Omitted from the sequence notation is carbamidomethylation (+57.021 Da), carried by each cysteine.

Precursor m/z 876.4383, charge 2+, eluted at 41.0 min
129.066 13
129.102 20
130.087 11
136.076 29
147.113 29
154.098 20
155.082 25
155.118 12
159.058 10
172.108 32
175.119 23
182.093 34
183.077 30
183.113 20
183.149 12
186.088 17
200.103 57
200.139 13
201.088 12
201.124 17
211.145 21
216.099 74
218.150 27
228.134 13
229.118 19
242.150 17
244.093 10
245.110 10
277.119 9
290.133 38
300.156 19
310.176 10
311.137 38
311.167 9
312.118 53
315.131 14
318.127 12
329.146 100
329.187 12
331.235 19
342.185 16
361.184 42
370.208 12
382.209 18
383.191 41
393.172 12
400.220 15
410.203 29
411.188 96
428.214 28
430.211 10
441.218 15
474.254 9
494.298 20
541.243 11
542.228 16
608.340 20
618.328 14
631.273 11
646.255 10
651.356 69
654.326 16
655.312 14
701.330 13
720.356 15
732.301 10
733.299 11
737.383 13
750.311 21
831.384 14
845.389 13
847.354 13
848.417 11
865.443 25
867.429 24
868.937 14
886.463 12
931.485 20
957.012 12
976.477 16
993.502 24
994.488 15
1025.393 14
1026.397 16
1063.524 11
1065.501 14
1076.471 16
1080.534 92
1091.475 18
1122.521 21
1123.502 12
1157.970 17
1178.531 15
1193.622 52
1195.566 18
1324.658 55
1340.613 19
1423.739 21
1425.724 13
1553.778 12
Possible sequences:
  QAEVMLSQQENYLAK (confidence 99%)
Mods: none
Precursor error: +3.5 ppm
Explained intensity: 56%
Cleavages seen: 13 of 14
Order not shown by the fragments: Q1-A2
Fragment annotation: 147.113 y1 +K, 218.150 y2 +A, 331.235 y3 +L, 494.298 y4 +Y, 608.340 y5 +N, 737.383 y6 +E, 865.443 y7 +Q, 993.502 y8 +Q, 1080.534 y9 +S, 1193.622 y10 +L, 1324.658 y11 +M, 1423.739 y12 +V, 200.103 b2 +QA, 329.146 b3 +E, 428.214 b4 +V, 129.102 y1-H2O, 130.087 y1-NH3, 200.139 y2-H2O, 201.124 y2-NH3, 720.356 y6-NH3, 848.417 y7-NH3, 976.477 y8-NH3, 182.093 b2-H2O, 183.077 b2-NH3, 311.137 b3-H2O, 312.118 b3-NH3, 410.203 b4-H2O, 411.188 b4-NH3, 541.243 b5-H2O, 542.228 b5-NH3, 654.326 b6-H2O, 655.312 b6-NH3, 172.108 a2, 400.220 a4, 867.429 precursor-H2O^2+, 201.088 internal AE, 216.099 internal SQ, 229.118 internal EV, 244.093 internal EN, 300.156 internal AEV, 136.076 imm. Y

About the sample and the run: Protein digestion was performed with trypsin. Fragmentation was done with HCD.